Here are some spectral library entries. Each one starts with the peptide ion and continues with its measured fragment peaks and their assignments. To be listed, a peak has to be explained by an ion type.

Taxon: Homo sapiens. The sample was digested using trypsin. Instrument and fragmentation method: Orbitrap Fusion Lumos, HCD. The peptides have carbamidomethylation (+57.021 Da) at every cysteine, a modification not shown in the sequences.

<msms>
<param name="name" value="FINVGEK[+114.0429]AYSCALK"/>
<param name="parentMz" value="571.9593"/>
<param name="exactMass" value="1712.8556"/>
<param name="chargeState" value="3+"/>
<mass_to_charge>147.113 186.123 214.117 233.164 260.198 261.158 375.201 491.264 527.770 564.279 578.298 620.802 621.305 670.338 727.362 741.361 812.398 1240.600</mass_to_charge>
<relInt>99 418 309 999 146 217 232 117 176 132 319 134 138 226 341 492 573 370</relInt>
<label>"y1" "internal NV-28" "internal NV" "a2" "y2" "b2" "b3" "y4" "y8^2" "internal K[+114.0429]AYS" "y5" "y10^2" "y10^2 iso1" "y11^2" "y12^2" "y6" "y7" "y10"</label>
</msms>
Posterior probability: 99%